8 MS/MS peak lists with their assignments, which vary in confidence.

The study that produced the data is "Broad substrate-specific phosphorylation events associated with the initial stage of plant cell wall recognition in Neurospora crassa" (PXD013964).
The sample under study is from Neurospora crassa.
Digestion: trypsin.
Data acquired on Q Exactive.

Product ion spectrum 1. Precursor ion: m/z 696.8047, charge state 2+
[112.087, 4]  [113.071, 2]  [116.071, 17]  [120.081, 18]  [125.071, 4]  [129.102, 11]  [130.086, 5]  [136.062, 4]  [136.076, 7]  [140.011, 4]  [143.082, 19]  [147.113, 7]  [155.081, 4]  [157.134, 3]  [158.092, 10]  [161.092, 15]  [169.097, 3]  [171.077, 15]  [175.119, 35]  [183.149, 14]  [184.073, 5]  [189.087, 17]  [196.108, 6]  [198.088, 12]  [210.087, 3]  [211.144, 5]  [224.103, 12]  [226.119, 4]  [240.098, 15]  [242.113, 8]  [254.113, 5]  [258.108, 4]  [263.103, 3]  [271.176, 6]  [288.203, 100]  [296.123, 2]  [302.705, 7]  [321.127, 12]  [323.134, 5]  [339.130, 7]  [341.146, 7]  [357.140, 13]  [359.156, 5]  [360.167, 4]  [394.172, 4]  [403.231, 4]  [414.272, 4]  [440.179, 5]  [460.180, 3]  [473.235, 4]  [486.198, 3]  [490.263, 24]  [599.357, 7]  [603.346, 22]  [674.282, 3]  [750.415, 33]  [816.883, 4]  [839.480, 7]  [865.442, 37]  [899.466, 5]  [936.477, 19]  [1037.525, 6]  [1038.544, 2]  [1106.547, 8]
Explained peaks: 175.12 is y1; 288.20 is y2; 403.23 is y3; 490.26 is y4; 603.35 is y5; 750.42 is y6; 865.44 is y7; 936.48 is y8; 1037.53 is y9; 189.09 is b2; 158.09 is y1-NH3; 271.18 is y2-NH3; 473.24 is y4-NH3; 1106.55 is y10-H3PO4; 171.08 is b2-H2O; 258.11 is b3-H3PO4; 359.16 is b4-H3PO4; 161.09 is a2; 263.10 is internal DF; 112.09 is R-NH3 immonium; 120.08 is F immonium
Top hit: STS[Phospho]TADFISDLR (fairly confident)
Protein's organism: Neurospora crassa

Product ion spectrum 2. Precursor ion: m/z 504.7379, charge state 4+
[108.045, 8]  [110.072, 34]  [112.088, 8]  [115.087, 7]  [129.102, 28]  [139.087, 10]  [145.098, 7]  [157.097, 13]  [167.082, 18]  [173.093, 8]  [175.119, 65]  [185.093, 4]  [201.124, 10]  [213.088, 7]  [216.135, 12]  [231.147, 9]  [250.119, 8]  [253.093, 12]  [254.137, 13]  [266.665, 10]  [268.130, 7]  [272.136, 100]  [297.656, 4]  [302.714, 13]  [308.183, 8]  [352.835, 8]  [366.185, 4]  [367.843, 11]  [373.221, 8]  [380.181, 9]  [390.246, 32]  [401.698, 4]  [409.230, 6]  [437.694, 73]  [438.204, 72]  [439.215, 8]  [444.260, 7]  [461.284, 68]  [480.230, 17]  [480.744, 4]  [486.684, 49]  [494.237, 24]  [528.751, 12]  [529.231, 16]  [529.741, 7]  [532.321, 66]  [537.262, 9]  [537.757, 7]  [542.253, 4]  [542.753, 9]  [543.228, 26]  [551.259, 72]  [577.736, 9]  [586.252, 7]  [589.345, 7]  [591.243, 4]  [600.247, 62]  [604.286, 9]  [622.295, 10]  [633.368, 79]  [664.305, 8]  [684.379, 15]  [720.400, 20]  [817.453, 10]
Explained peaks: 175.12 is y1; 390.25 is y3; 461.28 is y4; 231.15 is y4 2+; 532.32 is y5; 266.67 is y5 2+; 633.37 is y6; 720.40 is y7; 817.45 is y8; 409.23 is y8 2+; 272.14 is b2; 486.68 is b8 2+; 543.23 is b9 2+; 600.25 is b10 2+; 373.22 is y3-NH3; 444.26 is y4-NH3; 308.18 is y6-H2O 2+; 622.30 is b6-H3PO4; 380.18 is b7-H3PO4 2+; 437.69 is b8-H3PO4 2+; 494.24 is b9-H3PO4 2+; 551.26 is b10-H3PO4 2+; 591.24 is b10-H2O 2+; 145.10 is internal TA-CO; 157.10 is internal PS-CO; 167.08 is internal PS-H2O; 173.09 is internal TA; 185.09 is internal PS; 213.09 is internal DP; 216.14 is internal SK; 253.09 is internal HD; 664.31 is internal PSHDIN; 110.07 is H immonium; 112.09 is R-NH3 immonium
Top hit: RDPS[Phospho]PSHDINPSTAASKR (fairly confident); RDPSPS[Phospho]HDINPSTAASKR (doubtful)
The peaks do not settle the modification site.
Protein's organism: Neurospora crassa

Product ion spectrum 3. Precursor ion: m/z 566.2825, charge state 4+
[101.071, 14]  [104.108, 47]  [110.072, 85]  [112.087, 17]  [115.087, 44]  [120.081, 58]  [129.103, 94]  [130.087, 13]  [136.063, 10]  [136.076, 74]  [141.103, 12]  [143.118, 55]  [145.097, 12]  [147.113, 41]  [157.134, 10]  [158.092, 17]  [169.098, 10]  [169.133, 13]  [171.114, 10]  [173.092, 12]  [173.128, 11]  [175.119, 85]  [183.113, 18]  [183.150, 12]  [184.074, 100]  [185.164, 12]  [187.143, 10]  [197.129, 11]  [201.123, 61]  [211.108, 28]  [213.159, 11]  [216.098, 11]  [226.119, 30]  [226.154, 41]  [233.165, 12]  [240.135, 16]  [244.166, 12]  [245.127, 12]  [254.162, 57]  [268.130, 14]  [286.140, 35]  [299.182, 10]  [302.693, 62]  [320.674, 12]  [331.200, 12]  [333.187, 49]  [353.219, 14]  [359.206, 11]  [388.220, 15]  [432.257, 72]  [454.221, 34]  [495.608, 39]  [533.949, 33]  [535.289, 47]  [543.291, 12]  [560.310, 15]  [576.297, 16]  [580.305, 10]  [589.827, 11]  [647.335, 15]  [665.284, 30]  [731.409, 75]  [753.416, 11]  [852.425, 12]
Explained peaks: 175.12 is y1; 333.19 is y3; 432.26 is y4; 560.31 is y5; 254.16 is b2; 665.28 is b5; 158.09 is y1-NH3; 245.13 is y2-NH3; 543.29 is y5-NH3; 320.67 is y6-NH3 2+; 454.22 is b4-H3PO4; 753.42 is b7-H3PO4; 101.07 is Q immonium; 110.07 is H immonium; 112.09 is R-NH3 immonium
Top hit: RPS[Phospho]MLVSQSSHLTTPQVASR (fairly confident)
Protein's organism: Neurospora crassa

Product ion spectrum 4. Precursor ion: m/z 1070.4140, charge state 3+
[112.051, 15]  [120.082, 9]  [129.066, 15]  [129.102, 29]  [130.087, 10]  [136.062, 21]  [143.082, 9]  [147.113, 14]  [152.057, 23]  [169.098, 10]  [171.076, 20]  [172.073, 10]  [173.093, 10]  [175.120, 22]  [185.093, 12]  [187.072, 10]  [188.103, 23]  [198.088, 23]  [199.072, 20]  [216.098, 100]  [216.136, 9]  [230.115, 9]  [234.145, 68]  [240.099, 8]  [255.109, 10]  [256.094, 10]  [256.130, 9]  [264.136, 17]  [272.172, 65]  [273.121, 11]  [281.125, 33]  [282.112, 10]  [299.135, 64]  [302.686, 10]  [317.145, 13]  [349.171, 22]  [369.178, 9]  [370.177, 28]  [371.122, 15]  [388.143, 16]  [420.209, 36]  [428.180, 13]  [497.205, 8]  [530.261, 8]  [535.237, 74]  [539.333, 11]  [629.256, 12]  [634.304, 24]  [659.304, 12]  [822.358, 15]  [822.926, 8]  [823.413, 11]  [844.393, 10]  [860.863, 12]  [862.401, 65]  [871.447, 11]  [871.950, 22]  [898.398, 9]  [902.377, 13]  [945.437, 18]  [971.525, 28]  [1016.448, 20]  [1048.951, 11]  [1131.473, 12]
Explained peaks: 175.12 is y1; 272.17 is y2; 530.26 is y4; 659.30 is y5; 822.36 is y6; 1016.45 is y8; 1131.47 is y9; 860.86 is y14 2+; 216.10 is b2; 273.12 is b3; 388.14 is b4; 902.38 is y15-H3PO4 2+; 198.09 is b2-H2O; 199.07 is b2-NH3; 255.11 is b3-H2O; 256.09 is b3-NH3; 371.12 is b4-NH3; 188.10 is a2; 120.08 is F immonium
Top hit: TNGDIDM[Oxidation]SSADANT[Phospho]PTEDFDGHYEEEPR (fairly confident)
Protein's organism: Neurospora crassa

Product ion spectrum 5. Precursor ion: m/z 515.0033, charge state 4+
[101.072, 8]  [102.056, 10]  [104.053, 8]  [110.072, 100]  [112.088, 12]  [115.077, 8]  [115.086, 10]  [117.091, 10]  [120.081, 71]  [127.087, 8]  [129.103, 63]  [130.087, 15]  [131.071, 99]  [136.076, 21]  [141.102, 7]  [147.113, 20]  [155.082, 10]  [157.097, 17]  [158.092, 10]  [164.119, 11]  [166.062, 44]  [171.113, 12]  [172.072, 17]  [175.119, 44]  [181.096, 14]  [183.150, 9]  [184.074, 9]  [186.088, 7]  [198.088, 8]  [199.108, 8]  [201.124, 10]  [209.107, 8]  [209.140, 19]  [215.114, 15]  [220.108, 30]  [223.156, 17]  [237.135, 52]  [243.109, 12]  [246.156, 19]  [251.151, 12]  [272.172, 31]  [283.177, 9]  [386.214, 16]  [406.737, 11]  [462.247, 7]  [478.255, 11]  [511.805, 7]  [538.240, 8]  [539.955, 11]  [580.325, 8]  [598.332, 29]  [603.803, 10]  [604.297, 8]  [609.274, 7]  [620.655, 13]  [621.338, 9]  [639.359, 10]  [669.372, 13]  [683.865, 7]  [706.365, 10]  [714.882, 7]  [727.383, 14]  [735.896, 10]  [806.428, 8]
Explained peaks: 175.12 is y1; 246.16 is y2; 157.10 is b2; 158.09 is y1-NH3; 386.21 is y7-NH3 2+; 735.90 is y14-H3PO4 2+; 129.10 is a2; 172.07 is internal GGG; 186.09 is internal GGA; 243.11 is internal GGGA; 102.06 is E immonium; 112.09 is R-NH3 immonium; 120.08 is F immonium
Top hit: VGGGAFS[Phospho]ATGLRDSLRGEAR (tentative); VGGGAFSAT[Phospho]GLRDSLRGEAR (doubtful); VGGGAFSATGLRDS[Phospho]LRGEAR (doubtful)
The peaks do not settle the modification site.

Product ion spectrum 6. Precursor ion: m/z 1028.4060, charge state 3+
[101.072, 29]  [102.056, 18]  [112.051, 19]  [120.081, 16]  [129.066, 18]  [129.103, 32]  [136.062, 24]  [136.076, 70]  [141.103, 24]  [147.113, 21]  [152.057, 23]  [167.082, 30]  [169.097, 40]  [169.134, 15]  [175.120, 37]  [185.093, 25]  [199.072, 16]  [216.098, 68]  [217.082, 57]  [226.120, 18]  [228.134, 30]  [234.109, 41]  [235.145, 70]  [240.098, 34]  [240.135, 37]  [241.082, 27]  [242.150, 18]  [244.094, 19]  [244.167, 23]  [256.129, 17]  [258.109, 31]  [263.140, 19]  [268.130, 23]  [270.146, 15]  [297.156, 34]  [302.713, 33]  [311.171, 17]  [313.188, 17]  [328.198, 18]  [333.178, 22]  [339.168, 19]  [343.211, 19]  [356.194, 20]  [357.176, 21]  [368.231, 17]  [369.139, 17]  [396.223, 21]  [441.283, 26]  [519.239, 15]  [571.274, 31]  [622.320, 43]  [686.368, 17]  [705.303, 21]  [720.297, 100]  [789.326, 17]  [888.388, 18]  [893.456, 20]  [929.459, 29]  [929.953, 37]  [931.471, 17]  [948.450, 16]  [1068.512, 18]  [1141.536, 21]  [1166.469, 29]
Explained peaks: 147.11 is y1; 333.18 is y3; 519.24 is y5; 705.30 is y7; 1141.54 is y11; 571.27 is y11 2+; 228.13 is b3; 356.19 is b5; 129.10 is y1-H2O; 328.20 is a5; 102.06 is E immonium
Top hit: LGGAGLPGGDDEEDS[Phospho]DDDM[Oxidation]PPLEGEGEADK (tentative)

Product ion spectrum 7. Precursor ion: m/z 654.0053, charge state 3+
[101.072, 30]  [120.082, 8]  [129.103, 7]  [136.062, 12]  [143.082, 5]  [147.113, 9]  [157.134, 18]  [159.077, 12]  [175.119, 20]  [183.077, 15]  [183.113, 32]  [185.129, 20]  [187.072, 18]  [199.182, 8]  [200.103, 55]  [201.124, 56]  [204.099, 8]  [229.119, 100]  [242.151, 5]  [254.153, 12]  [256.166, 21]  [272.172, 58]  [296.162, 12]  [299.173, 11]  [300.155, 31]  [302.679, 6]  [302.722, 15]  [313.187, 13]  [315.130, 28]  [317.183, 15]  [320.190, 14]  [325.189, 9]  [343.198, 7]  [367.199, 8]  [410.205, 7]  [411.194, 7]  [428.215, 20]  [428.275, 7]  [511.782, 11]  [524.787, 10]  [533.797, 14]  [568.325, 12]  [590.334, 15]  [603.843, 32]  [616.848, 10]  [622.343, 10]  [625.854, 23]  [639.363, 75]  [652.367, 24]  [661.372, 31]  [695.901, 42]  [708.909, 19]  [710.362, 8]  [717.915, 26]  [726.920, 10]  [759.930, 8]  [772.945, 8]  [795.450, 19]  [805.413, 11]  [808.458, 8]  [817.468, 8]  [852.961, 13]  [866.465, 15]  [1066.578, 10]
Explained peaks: 175.12 is y1; 272.17 is y2; 428.28 is y3; 639.36 is y5; 320.19 is y5 2+; 710.36 is y13 2+; 229.12 is b2; 300.16 is b3; 428.22 is b4; 622.34 is y5-NH3; 1066.58 is y10-H3PO4; 533.80 is y10-H3PO4 2+; 590.33 is y11-H3PO4 2+; 625.85 is y12-H3PO4 2+; 661.37 is y13-H3PO4 2+; 717.92 is y14-H3PO4 2+; 817.47 is y16-H3PO4 2+; 410.21 is b4-H2O; 411.19 is b4-NH3; 201.12 is a2; 143.08 is internal AA; 157.13 is internal LA-CO; 159.08 is internal GT; 185.13 is internal LA; 187.07 is internal DA; 200.10 is internal AQ; 242.15 is internal QL; 256.17 is internal LAA; 313.19 is internal AQL; 315.13 is internal DAQ; 343.20 is internal AALS; 101.07 is Q immonium
Top hit: LDAQLAALSLGTS[Phospho]PNRPR (leaning); LDAQLAALS[Phospho]LGTSPNRPR (doubtful); LDAQLAALSLGT[Phospho]SPNRPR (doubtful)
The peaks do not settle the modification site.
Protein's organism: Neurospora crassa

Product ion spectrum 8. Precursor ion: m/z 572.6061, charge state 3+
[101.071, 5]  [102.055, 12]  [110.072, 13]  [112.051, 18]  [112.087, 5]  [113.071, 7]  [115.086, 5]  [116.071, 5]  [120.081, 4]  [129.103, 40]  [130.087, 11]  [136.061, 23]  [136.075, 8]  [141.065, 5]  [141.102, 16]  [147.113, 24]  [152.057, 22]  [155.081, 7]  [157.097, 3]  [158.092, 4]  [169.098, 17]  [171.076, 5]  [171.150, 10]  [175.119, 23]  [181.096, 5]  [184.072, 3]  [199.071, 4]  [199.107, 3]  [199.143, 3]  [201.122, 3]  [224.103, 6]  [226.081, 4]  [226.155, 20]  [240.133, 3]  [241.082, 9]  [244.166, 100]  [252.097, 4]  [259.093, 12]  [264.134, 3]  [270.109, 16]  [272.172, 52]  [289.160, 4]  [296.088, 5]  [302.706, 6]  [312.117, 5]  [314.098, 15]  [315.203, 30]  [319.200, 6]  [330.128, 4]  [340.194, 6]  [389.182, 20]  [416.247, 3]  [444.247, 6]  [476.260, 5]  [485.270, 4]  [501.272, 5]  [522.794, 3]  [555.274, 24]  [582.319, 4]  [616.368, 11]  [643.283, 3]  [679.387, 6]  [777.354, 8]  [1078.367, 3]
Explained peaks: 147.11 is y1; 319.20 is y3; 616.37 is y6; 129.10 is y1-H2O; 130.09 is y1-NH3; 201.12 is y2-NH3; 199.11 is b2-NH3; 101.07 is Q immonium
Top hit: KSSTMS[Phospho]GVNQPTVTAK (doubtful); KSS[Phospho]TMSGVNQPTVTAK (doubtful); KSST[Phospho]MSGVNQPTVTAK (doubtful)
The peaks do not settle the modification site.